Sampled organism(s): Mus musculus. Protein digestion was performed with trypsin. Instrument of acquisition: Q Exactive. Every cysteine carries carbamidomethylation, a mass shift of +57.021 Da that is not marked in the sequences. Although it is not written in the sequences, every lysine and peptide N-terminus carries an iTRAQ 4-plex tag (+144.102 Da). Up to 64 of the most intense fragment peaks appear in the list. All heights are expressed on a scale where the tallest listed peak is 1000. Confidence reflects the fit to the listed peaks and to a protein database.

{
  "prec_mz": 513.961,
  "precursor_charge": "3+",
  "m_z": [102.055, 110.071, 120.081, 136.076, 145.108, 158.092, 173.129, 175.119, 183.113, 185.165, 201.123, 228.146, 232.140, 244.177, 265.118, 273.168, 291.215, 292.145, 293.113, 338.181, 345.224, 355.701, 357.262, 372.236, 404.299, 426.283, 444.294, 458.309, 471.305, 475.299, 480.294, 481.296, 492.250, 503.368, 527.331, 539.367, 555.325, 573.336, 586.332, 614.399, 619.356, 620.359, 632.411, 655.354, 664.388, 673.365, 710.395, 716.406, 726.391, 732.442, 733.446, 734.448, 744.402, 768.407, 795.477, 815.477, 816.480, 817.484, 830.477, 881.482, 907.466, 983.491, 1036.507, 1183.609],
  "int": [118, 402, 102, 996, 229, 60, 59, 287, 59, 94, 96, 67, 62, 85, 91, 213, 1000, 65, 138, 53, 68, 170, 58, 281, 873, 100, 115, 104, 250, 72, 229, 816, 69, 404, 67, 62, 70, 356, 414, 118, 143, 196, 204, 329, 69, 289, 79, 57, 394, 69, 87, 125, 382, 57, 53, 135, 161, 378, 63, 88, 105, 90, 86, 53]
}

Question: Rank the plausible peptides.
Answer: VISLSGEHS[Formyl]IIGR
Conf.: 0.90
Lower-ranked matches: n/a

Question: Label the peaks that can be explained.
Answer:
mz,ion
102.055,E immonium
110.071,H immonium
145.108,whole tag
158.092,y1-NH3
175.119,y1
232.140,y2
244.177,b1
345.224,y3
355.701,y6²⁺
357.262,b2
426.283,b3-H2O
444.294,b3
458.309,y4
492.250,y9²⁺
539.367,b4-H2O
555.325,y5-H2O
573.336,y5
710.395,y6
830.477,b7
983.491,y9
1183.609,y11
Apparently also in the isolation window: QVVDSAYEVIK (3+, m/z 513.63): y1 291.215, b2 372.236, y2 404.299, b3 471.305, y3 503.368, b4 586.332, y4 632.411, b5 673.365, b6 744.402, y5 795.477, b7 907.466, b8 1036.507